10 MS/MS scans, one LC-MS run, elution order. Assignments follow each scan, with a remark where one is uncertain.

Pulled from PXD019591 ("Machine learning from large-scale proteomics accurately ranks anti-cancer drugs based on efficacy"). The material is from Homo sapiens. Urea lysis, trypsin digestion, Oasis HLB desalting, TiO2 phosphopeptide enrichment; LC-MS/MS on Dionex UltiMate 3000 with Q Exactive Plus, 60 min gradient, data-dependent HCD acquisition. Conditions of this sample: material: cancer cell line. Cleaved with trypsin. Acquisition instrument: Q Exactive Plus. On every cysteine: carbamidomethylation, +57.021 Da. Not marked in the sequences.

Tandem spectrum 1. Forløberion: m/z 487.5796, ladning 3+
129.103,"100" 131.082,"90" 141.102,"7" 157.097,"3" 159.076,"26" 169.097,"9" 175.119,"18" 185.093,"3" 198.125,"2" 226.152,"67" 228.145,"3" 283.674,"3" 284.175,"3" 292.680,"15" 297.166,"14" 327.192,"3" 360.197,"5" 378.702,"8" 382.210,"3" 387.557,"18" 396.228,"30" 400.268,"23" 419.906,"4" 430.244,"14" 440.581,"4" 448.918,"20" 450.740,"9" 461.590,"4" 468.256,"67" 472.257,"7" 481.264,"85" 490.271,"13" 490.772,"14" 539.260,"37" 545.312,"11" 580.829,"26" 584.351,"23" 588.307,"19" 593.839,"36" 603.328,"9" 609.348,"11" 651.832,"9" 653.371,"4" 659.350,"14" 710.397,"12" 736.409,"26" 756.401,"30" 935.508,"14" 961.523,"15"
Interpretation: SAPKPQTS(ph)PSPKR, almost certain
Modified residues: phosphorylation on S8; From protein: Adenylyl cyclase-associated protein 1 (CAP1, Q01518); Protein positions: 301-313
Interpreted peaks: {"y1": 175.119, "y3": 400.268, "y5": 584.351, "y5++": 292.680, "y9++": 539.260, "y11++": 651.832, "b2": 159.076, "y5-H2O++": 283.674, "y6-H3PO4": 653.371, "y6-H3PO4++": 327.192, "y9-H3PO4++": 490.271, "a2": 131.082, "y9-H3PO4++ iso1": 490.772}

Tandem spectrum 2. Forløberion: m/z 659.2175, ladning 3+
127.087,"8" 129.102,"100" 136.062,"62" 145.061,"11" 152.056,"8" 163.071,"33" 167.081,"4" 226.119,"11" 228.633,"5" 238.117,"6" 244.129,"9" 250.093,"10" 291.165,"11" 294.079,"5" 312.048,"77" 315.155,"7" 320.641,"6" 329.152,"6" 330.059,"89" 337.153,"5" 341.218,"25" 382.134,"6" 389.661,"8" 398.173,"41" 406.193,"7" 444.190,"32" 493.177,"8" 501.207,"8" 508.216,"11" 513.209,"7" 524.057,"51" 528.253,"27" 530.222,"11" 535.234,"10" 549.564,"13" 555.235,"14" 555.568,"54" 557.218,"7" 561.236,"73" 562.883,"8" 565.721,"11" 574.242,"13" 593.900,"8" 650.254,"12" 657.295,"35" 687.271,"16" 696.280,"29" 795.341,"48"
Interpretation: KFDHES(ph)S(ph)PGT(ph)DEDKSG, almost certain
Modified residues: phosphorylation on S6, phosphorylation on S7 and phosphorylation on T10; From protein: Peptidyl-prolyl cis-trans isomerase G (PPIG, Q13427); Protein positions: 739-754
Interpreted peaks: {"y2": 163.071, "y3": 291.165, "y4": 406.193, "y5": 535.234, "y6": 650.254, "y9++": 493.177, "b4": 528.253, "b5": 657.295, "b5++": 329.152, "y2-H2O": 145.061, "y9-H3PO4++": 444.190, "b5-NH3++": 320.641}

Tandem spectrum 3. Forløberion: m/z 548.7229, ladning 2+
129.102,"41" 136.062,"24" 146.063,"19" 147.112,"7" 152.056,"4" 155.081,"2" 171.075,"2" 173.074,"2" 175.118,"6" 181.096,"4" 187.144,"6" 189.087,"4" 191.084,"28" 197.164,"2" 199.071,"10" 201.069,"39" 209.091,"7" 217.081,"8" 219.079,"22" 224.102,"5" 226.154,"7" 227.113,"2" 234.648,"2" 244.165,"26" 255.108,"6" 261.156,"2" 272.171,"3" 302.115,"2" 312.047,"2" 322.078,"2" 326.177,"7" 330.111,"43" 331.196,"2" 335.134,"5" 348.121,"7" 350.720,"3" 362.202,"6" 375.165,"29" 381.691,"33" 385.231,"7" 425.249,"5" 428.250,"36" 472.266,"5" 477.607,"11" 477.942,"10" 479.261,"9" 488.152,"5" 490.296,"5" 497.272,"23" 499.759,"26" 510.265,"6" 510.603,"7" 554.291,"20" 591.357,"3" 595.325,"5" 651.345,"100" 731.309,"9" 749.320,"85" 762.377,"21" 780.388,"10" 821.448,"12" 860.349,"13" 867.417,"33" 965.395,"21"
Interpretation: MSET(ph)APAAPAA, less likely
Interpreted peaks: {"y6": 497.272, "y8": 749.320, "y10": 965.395, "b2": 219.079, "b3": 348.121, "y8-H3PO4": 651.345, "y8-H2O": 731.309, "y9-H3PO4": 780.388, "y9-H2O": 860.349, "y10-H3PO4": 867.417, "b2-H2O": 201.069, "b3-H2O": 330.111, "a2": 191.084, "internal SE-CO": 189.087, "internal SE-H2O": 199.071, "internal SE": 217.081}

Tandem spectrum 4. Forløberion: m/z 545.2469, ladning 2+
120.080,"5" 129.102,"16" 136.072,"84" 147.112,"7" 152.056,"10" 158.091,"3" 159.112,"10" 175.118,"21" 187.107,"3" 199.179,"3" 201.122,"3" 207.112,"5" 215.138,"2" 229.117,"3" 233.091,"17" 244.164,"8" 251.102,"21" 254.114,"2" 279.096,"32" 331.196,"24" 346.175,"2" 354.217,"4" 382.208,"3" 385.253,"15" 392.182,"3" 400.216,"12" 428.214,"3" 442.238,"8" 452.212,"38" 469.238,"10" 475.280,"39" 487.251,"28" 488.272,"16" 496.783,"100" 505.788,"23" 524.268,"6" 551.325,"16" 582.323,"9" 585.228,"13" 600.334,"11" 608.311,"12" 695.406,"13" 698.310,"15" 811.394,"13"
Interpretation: YDIISS(ph)PSK, highly likely
Modified residues: phosphorylation on S6; From protein: Nipped-B-like protein (NIPBL, Q6KC79); Protein positions: 345-353
Interpreted peaks: {"y1": 147.112, "y3": 331.196, "y5": 585.228, "y6": 698.310, "y7": 811.394, "b2": 279.096, "b3": 392.182, "y1-H2O": 129.102, "y4-H3PO4": 400.216, "y6-H3PO4": 600.334, "b4-H2O": 487.251, "a2": 251.102}

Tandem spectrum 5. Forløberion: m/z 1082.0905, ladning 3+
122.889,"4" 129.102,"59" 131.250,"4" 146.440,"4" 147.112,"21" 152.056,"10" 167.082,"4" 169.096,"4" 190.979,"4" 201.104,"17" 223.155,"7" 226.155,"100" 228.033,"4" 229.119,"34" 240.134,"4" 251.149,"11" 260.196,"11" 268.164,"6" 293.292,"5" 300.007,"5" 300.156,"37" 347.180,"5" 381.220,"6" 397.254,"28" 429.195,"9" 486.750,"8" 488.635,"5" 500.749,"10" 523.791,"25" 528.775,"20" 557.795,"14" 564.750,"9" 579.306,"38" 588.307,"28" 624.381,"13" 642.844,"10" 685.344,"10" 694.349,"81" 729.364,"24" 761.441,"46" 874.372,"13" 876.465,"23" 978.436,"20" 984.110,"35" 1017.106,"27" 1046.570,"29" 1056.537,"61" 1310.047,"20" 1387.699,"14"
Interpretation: LDAEPKPCS(ph)DTNS(ph)DS(ph)PDEGLDHNIHIK, about even; LDAEPKPCS(ph)DT(ph)NSDS(ph)PDEGLDHNIHIK, less likely; LDAEPKPCSDT(ph)NS(ph)DS(ph)PDEGLDHNIHIK, less likely
From protein: Zinc finger protein Rlf (RLF, Q13129); Protein positions: 1008-1034
Interpreted peaks for the first candidate: {"y1": 147.112, "y2": 260.196, "y3": 397.254, "y5": 624.381, "y6": 761.441, "y6++": 381.220, "y7": 876.465, "y9": 1046.570, "y9++": 523.791, "y10++": 588.307, "y12": 1387.699, "y12++": 694.349, "b2": 229.119, "b3": 300.156, "b4": 429.195, "y1-H2O": 129.102, "y10-H2O++": 579.306, "y12-H2O++": 685.344, "internal IH-CO": 223.155, "internal PK": 226.155, "internal IH": 251.149}

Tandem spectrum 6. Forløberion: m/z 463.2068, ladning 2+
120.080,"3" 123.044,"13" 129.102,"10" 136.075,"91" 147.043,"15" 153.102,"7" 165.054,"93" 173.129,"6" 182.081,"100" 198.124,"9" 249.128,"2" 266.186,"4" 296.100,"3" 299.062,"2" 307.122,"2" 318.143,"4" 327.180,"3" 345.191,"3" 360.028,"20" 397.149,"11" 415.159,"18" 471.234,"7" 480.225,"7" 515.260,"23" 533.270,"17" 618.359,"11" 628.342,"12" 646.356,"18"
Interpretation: KS(ph)FTSLY, more likely than not; KSFTS(ph)LY, less likely; KSFT(ph)SLY, less likely
From protein: Centrosomal protein of 170 kDa (CEP170, Q5SW79); Protein positions: 957-963
Interpreted peaks for the first candidate: {"y1": 182.081, "b2": 296.100, "b2-H3PO4": 198.124, "b3-H3PO4": 345.191, "b5-H3PO4": 533.270, "b5-H2O++": 307.122, "b6-H3PO4": 646.356, "immonium F": 120.080, "immonium Y": 136.075}

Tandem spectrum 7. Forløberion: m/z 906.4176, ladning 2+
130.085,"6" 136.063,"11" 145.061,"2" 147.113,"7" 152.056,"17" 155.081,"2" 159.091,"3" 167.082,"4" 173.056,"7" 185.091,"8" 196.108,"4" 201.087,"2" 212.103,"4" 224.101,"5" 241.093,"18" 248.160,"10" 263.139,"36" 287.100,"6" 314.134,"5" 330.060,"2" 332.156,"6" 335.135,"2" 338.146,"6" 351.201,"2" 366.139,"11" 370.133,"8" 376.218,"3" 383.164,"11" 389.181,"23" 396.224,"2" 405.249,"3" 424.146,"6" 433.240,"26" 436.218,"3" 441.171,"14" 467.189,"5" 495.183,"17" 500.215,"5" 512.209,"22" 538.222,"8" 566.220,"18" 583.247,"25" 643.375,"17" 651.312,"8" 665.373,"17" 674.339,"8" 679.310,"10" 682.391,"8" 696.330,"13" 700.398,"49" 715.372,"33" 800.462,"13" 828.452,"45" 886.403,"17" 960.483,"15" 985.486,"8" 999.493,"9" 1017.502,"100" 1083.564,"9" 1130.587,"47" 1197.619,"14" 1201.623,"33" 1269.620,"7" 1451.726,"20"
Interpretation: TTEINRLPSANQGS(ph)PF, almost certain
Modified residues: phosphorylation on S14; From protein: N-acetyltransferase ESCO2 (ESCO2, Q56NI9); Protein positions: 62-77
Interpreted peaks: {"y2": 263.139, "b6": 715.372, "b7": 828.452, "b11": 1197.619, "y3-H3PO4": 332.156, "y4-H3PO4": 389.181, "y9-H3PO4": 886.403, "y10-H3PO4": 999.493, "y12-H3PO4": 1269.620, "b2-H2O": 185.091, "b3-H2O": 314.134, "b14-H3PO4": 1451.726, "a7": 800.462}

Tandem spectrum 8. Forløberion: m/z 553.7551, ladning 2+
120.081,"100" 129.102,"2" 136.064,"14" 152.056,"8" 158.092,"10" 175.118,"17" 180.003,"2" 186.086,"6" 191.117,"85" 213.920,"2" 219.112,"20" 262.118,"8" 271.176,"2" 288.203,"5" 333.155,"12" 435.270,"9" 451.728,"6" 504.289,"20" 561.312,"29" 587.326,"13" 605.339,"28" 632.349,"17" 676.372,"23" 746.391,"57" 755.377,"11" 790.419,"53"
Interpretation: AFNATS(ph)FLR, highly likely
Modified residues: phosphorylation on S6; From protein: Calcium/calmodulin-dependent protein kinase type 1B (PNCK, Q6P2M8); Protein positions: 300-308
Interpreted peaks: {"y1": 175.118, "y2": 288.203, "y3": 435.270, "b2": 219.112, "b3": 333.155, "y1-NH3": 158.092, "y2-NH3": 271.176, "y4-H3PO4": 504.289, "y5-H3PO4": 605.339, "y6-H3PO4": 676.372, "y7-H3PO4": 790.419, "a2": 191.117, "internal NA": 186.086, "internal FN": 262.118, "immonium F": 120.081}

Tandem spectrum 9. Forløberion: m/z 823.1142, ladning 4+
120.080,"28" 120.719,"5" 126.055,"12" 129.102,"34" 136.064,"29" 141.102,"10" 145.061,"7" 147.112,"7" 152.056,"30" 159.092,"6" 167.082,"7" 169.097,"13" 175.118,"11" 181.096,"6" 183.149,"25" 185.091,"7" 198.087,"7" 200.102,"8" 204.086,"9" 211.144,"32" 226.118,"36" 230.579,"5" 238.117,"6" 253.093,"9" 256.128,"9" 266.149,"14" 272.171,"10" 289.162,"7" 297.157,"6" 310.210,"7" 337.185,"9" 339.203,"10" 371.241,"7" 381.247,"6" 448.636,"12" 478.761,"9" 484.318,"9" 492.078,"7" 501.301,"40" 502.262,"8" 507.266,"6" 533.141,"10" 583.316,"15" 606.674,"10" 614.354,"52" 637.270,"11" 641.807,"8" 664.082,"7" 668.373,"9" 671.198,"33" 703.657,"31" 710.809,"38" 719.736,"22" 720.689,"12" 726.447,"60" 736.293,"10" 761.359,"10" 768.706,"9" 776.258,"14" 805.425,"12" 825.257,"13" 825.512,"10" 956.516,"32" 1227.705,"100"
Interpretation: HDS(ph)SGS(ph)GHS(ph)AFEPLVASGVPASFVPKPGSLK, less likely; HDS(ph)S(ph)GSGHS(ph)AFEPLVASGVPASFVPKPGSLK, less likely; HDSS(ph)GS(ph)GHS(ph)AFEPLVASGVPASFVPKPGSLK, less likely; HDS(ph)S(ph)GS(ph)GHSAFEPLVASGVPASFVPKPGSLK, less likely
From protein: Nuclear envelope pore membrane protein POM 121C (POM121C, A8CG34); Protein positions: 320-350
Interpreted peaks for the first candidate: {"y1": 147.112, "y5": 501.301, "y7": 726.447, "y8": 825.512, "y12": 1227.705, "y12++": 614.354, "b2": 253.093, "b13++": 768.706, "b14++": 825.257, "y1-H2O": 129.102, "b10-H3PO4++": 533.141, "b11-H3PO4++": 606.674, "b12-H3PO4++": 671.198, "b13-H3PO4++": 719.736, "b14-H3PO4++": 776.258, "internal PAS-H2O": 238.117, "internal PAS": 256.128, "internal PLV": 310.210, "internal PLVA": 381.247, "internal PASFV": 502.262, "immonium F": 120.080}

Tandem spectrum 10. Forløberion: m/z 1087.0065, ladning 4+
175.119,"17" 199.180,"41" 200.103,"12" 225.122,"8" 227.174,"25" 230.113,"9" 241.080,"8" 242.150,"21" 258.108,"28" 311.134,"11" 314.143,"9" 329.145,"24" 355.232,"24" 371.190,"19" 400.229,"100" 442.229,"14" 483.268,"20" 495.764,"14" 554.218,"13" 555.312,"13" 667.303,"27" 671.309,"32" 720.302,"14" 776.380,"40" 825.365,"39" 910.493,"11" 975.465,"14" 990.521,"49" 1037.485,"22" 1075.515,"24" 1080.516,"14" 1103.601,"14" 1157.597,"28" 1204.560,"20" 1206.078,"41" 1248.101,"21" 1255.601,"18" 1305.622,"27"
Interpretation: ILQEAQNLMALTNVDT(ph)PLKGGLNT(ph)PLHESDFSGVT(ph)PQR, about even; ILQEAQNLMALT(ph)NVDT(ph)PLKGGLNTPLHESDFSGVT(ph)PQR, less likely; ILQEAQNLMALT(ph)NVDTPLKGGLNT(ph)PLHESDFSGVT(ph)PQR, less likely
From protein: Cell division cycle 5-like protein (CDC5L, Q99459); Protein positions: 362-399
Interpreted peaks for the first candidate: {"y1": 175.119, "y3": 400.229, "y12++": 720.302, "y14++": 825.365, "b2": 227.174, "b3": 355.232, "b5": 555.312, "b8": 910.493, "y4-H3PO4": 483.268, "y10-H3PO4": 1075.515, "y11-H3PO4": 1204.560, "y12-H3PO4++": 671.309, "y14-H3PO4++": 776.380, "a2": 199.180, "internal AQ": 200.103, "internal QE-CO": 230.113, "internal LQ": 242.150, "internal QE": 258.108, "internal QEA-H2O": 311.134, "internal AQN": 314.143, "internal QEA": 329.145, "internal LQE": 371.190, "internal LQEA": 442.229}